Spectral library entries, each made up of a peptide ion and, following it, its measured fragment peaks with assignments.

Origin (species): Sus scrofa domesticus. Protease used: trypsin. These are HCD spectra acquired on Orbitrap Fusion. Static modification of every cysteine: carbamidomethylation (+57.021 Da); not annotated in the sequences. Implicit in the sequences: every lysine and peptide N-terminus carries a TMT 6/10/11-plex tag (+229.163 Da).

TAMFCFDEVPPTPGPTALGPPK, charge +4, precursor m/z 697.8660
102.055	80 [imm. E]
104.053	95 [imm. M]
110.071	108
120.081	591 [imm. F]
133.043	183 [imm. C(cam)]
136.076	177
155.081	119 [PG internal]
171.113	83 [LG internal]
173.489	163
173.498	138
175.119	76
181.097	77 [PT-H2O internal]
183.149	66
185.055	66
195.113	79 [PP internal]
199.107	87 [PT internal]
211.144	60
230.170	538 [cleaved tag]
237.168	141 [y2++]
245.077	175 [DE internal]
248.181	184
252.134	133 [PGP internal]
263.102	165 [FD internal]
265.679	102
268.166	59 [LGP internal]
280.111	64 [FC-CO internal]
285.694	515 [y3++]
296.160	187 [PPT internal]
308.106	69 [FC internal]
312.192	96
331.218	91 [b1]
335.171	105
351.184	57
376.276	942 [y1]
391.255	144
392.145	61 [FDE internal]
402.255	200 [b2]
406.208	137
423.133	162 [CFD internal]
424.219	114 [PGPTA internal]
433.297	148
447.313	85
450.235	176 [PPTPG internal]
473.328	1000 [y2]
477.324	109
489.359	59
498.321	80
505.317	209 [y8++]
522.808	234
530.350	894
533.295	626 [b3]
537.304	102 [PGPTAL internal]
558.342	79
570.381	609 [y3]
576.355	223
582.354	145 [y10++]
585.380	204
590.407	89
598.312	57
611.337	84
627.402	821 [y4]
627.876	122
629.416	97
630.324	84
633.377	82
648.335	57
652.366	228 [a4]
659.857	86
680.363	542 [b4]
684.448	857
691.377	130
701.363	67
713.408	184
719.372	230
729.929	571 [y13++]
740.486	161 [y5]
749.384	155
769.388	112
778.466	63
792.480	83
804.460	102
811.521	66 [y6]
812.399	143 [a5]
827.463	442
832.458	83
840.394	462 [b5]
884.005	108
889.477	110
894.584	165
919.517	149
959.471	66 [a6]
966.478	68
979.506	81
987.462	85 [b6]
1102.487	368 [b7]
1151.684	71
1163.697	81 [y10]
1203.540	73 [a8]
1231.529	406 [b8]
1330.598	93 [b9]
Conf.: 99%

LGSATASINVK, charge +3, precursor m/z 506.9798
102.055	60
104.071	32
110.071	669
120.081	540
136.076	36
159.092	51
167.093	28
173.128	106
173.149	38
173.495	154
175.119	102
176.159	29
186.124	55
186.153	34
188.159	50
201.123	34
230.170	831 [cleaved tag]
237.168	86
242.113	46
247.178	32
248.181	875
301.207	30
301.244	76
315.259	57 [a1]
321.195	94
323.710	28
329.239	122
330.199	30
331.218	54
342.716	43
343.254	153 [b1]
356.218	65
356.713	33
359.249	29 [y1-NH3]
365.239	146
375.273	32
376.276	1000 [y1]
386.260	42
387.267	59
391.224	33
400.276	73 [b2]
401.267	80
417.246	48
420.274	46
422.769	43
423.264	28
428.769	42
442.323	91
443.281	35
443.810	114
447.313	50
450.291	31
457.808	153
465.295	92
470.289	32
473.329	72
474.292	31
475.344	276 [y2]
478.287	100
479.292	110
485.329	42
487.308	214 [b3]
491.303	54
493.808	64
499.327	35
505.319	62
519.659	28
523.329	75
530.351	139 [a4]
533.824	166
540.335	34 [b4-H2O]
544.331	72
547.821	94
555.408	76
558.345	319 [b4]
562.348	51
572.360	150 [y3-NH3]
586.345	31
589.387	464 [y3]
594.855	64
600.356	69
601.351	53
615.367	59
619.306	34
625.322	32
630.377	54
631.395	51 [a5]
641.382	211 [b5-H2O]
659.393	340 [b5]
685.439	28 [y4-NH3]
702.432	29 [a6]
708.420	57
712.418	35 [b6-H2O]
730.339	28
730.430	210 [b6]
738.408	46
789.472	58 [a7]
799.451	306 [b7-H2O]
801.525	38
817.462	231 [b7]
Conf.: 99%

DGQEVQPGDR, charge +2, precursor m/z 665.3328
100.191	47
102.021	51
108.564	53
112.087	53 [imm. R-NH3]
115.087	58
116.070	63
116.088	48
119.924	60
120.068	56
121.045	47
122.200	60
142.129	74
146.285	65
149.853	71
155.081	99 [PG internal]
158.092	169 [y1-NH3]
171.076	94
173.494	897
175.118	1000 [y1]
185.068	69
187.786	80
230.127	92
230.170	502 [cleaved tag]
248.180	147
260.878	102
273.213	105
290.476	97
330.141	97 [y3-NH3]
339.123	96
345.197	413 [b1]
365.417	99
377.276	83
384.187	160
387.208	87
398.798	90
402.217	123 [b2]
427.193	564 [y4-NH3]
444.219	382 [y4]
477.746	147
530.276	260 [b3]
549.294	93
552.304	117
572.279	101 [y5]
591.001	92
600.861	113
601.367	148
631.325	177 [a4]
632.861	173
640.121	98
656.823	242 [prec-NH3++]
659.319	853 [b4]
671.344	241 [y6]
758.387	431 [b5]
775.415	219
886.444	603 [b6]
985.468	605 [y9]
1155.530	177
1171.528	121
1172.529	306
1173.537	404
1174.540	410
1218.490	98
Conf.: 99%

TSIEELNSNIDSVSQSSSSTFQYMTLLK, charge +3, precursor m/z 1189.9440
120.080	126 [imm. F]
136.075	53 [imm. Y]
138.055	174
159.113	42
168.066	34
171.076	44
173.487	201
173.497	407
175.119	115
183.148	34
186.076	42
187.144	35
198.087	44 [SQ-H2O internal]
199.070	61
200.139	41 [LN-CO internal]
201.086	43
201.123	57 [SI internal]
202.082	95 [NS internal]
204.086	143
216.097	117 [SQ internal]
227.101	51
228.134	64 [LN internal]
229.118	58 [ID internal]
230.170	416 [cleaved tag]
240.097	57
244.092	42
245.076	37
248.180	192
249.124	59 [TF internal]
256.128	41
258.108	63
259.091	39 [EE internal]
276.134	55 [FQ internal]
284.124	62
285.118	37 [SQS-H2O internal]
297.154	54
298.140	55
303.129	56 [SQS internal]
310.139	99
327.130	43
328.150	73
331.218	89 [b1]
343.160	64 [NID internal]
376.275	1000 [y1]
376.301	60
377.181	40 [TFQ internal]
387.271	60
395.214	37
413.164	41
418.252	75 [b2]
451.755	66
477.482	52
485.331	73
486.271	52
489.359	696 [y2]
503.337	47 [a3]
505.319	64
508.775	50
522.302	62
531.333	168 [b3]
543.287	95
552.292	118
573.265	36
588.304	37
602.443	272 [y3]
643.392	40
647.846	44
660.375	253 [b4]
665.856	201
703.491	412 [y4]
744.396	47
747.876	44
749.377	46
761.414	48
788.410	39
789.418	626 [b5]
805.437	61
814.462	86
834.531	297 [y5]
847.456	47
882.955	60
884.499	43 [b6-H2O]
901.503	41
902.501	420 [b6]
913.532	74
997.594	366 [y6]
1000.560	202
1002.556	51
1016.543	225 [b7]
1082.548	49
1103.578	103 [b8]
1125.648	91 [y7]
1126.653	154
1200.597	67 [b9-NH3]
1217.615	214 [b9]
1272.716	57 [y8]
1329.655	61
1330.705	53 [b10]
1373.757	68 [y9]
1613.786	53
Conf.: 99%

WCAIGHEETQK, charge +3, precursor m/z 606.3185
101.071	21 [imm. Q]
102.055	22 [imm. E]
102.662	16
103.776	20
110.067	44
110.071	730 [imm. H]
118.164	24
119.710	21
136.075	78
141.102	62
144.446	28
152.111	21
155.126	25
158.093	24
167.092	177 [GH-CO internal]
169.097	65
173.490	349
173.499	116
175.119	134
176.159	38
186.235	29
188.159	71
195.087	70 [GH internal]
203.821	33
230.170	667 [cleaved tag]
230.181	23
248.181	1000
264.462	31
267.109	33 [HE internal]
299.815	31
324.130	55 [GHE internal]
326.133	30
343.253	36
365.239	74
376.276	302 [y1]
378.142	34
386.262	55
388.257	32 [a1]
416.249	75 [b1]
423.814	45
458.279	93
463.747	197
477.745	104 [b6++]
487.308	81 [y2-NH3]
500.767	53 [y6++]
501.950	39
504.294	37
504.334	147 [y2]
516.298	43
520.315	35
525.627	59
528.268	37
531.134	37
541.759	42
542.267	85 [b7++]
556.309	55
558.649	56
564.310	165
571.508	38
573.309	166
576.281	157 [b2]
583.333	70
590.332	61
619.322	84 [a3]
644.355	58
647.318	350 [b3]
701.363	89
716.411	74 [y4-H2O]
732.406	56 [a4]
734.424	255 [y4]
757.086	69
760.403	272 [b4]
787.937	34
816.445	37
817.424	541 [b5]
825.461	36
845.460	90 [y5-H2O]
863.466	225 [y5]
894.580	65
954.491	41 [b6]
964.216	41
1057.554	61 [y7]
1425.495	37
Conf.: 99%

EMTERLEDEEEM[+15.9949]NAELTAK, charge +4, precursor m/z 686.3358
101.071	49
102.055	78 [imm. E]
104.053	75 [imm. M]
110.071	69
120.080	372
136.075	94
149.536	49
149.546	66
149.556	179
149.567	118
149.576	69
167.081	47
173.496	53
175.118	58
187.144	52
197.128	46
215.139	82
230.170	326 [cleaved tag]
231.097	46
241.082	45
243.134	49
248.180	375
336.218	66
346.124	55
359.212	45 [b1]
371.736	117
375.272	46
376.275	1000 [y1]
390.201	82
430.285	67 [y2-NH3]
433.297	46
447.312	492 [y2]
473.328	81
489.359	482
504.335	45
507.315	70
543.369	94
548.360	531 [y3]
560.334	44
570.381	64
593.301	51
602.442	70
617.302	142 [b8++]
620.398	133
625.300	52
630.619	49
636.376	73
643.433	67 [y4-H2O]
661.444	226 [y4]
671.427	148
674.716	305
681.822	97 [b9++]
684.467	50
689.821	64
707.740	121
710.406	78
735.424	153
741.756	77
742.465	405
746.344	161 [b10++]
754.340	97
758.430	47
759.095	44
761.445	66
764.430	59
786.863	95
790.488	95 [y5]
796.868	128
805.371	53
808.443	46
808.780	77
810.866	271 [b11++]
817.436	55
818.863	167
823.491	55
830.425	54
837.123	67
852.384	82
855.549	231
858.117	69
864.466	118
876.385	85
884.384	190 [b12++]
909.409	106
933.407	89
933.520	75
933.906	118
941.405	102 [b13++]
952.012	47
962.541	46
965.514	116
968.630	102
969.417	48
1009.448	75
1011.571	63
1025.437	56
1033.951	70
1093.574	55
1590.765	49
1591.070	48
Conf.: 85%
Other possibilities: EM[+15.9949]TERLEDEEEMNAELTAK (confidence 15%)